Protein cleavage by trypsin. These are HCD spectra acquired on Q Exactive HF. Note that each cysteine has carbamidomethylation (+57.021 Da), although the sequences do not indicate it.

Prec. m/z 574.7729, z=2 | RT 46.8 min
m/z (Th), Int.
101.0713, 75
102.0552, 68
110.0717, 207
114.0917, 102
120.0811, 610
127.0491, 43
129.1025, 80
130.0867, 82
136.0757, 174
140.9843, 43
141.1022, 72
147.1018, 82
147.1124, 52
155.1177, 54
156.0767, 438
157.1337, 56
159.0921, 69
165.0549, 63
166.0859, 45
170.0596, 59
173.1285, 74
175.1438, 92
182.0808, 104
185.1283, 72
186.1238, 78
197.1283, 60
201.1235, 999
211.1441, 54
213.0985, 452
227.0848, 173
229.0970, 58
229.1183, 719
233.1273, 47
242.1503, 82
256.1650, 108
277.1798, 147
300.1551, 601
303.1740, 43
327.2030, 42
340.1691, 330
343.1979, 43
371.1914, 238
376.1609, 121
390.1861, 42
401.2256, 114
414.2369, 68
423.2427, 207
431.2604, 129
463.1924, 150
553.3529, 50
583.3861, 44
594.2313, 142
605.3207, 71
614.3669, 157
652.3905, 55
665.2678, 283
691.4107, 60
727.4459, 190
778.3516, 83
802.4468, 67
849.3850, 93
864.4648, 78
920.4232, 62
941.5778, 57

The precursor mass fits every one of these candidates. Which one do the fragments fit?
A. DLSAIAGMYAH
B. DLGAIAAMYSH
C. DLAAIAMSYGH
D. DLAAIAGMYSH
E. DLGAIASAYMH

Best fit: C
b and y ions matched: 3 for A, 3 for B, 12 for C, 9 for D and 3 for E.

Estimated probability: 0.99
Interpreted peaks: 110.0717 = H immonium | 136.0757 = Y immonium | 156.0767 = y1 | 157.1337 = internal LA-CO | 185.1283 = internal LA | 201.1235 = a2 | 213.0985 = y2 | 229.1183 = b2 | 256.1650 = internal LAA | 300.1551 = b3 | 327.2030 = internal AAIA | 343.1979 = a4 | 371.1914 = b4 | 376.1609 = y3 | 463.1924 = y4 | 594.2313 = y5 | 665.2678 = y6 | 778.3516 = y7 | 849.3850 = y8 | 920.4232 = y9